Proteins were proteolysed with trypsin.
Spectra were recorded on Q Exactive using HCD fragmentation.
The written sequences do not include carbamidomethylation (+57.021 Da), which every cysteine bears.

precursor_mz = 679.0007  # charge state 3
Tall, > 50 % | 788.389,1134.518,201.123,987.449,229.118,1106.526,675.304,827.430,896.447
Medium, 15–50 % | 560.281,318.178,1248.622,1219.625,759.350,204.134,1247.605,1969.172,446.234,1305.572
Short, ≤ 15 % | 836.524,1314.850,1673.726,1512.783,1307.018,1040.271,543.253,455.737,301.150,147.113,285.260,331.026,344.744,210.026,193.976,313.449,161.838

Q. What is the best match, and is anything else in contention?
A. DLLVRDDCFILDNGANGK
Match confidence: 99%

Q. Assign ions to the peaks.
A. y8 (788.389) | b9 (1134.518) | a2 (201.123) | b8 (987.449) | b2 (229.118) | a9 (1106.526) | y7 (675.304) | b7 (827.430) | y6 (560.281) | y3 (318.178) | y2 (204.134) | b10 (1247.605) | y5 (446.234) | y12-H2O (1305.572) | y6-NH3 (543.253) | y3-NH3 (301.150) | y1 (147.113)

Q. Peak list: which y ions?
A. y1, y2, y3, y5, y6, y7 and y8.

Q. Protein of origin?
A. Macrophage-capping protein (LOC106608675, A0A1S3SD32), residues 288 to 305.

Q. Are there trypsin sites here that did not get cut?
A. 1 missed, following R5.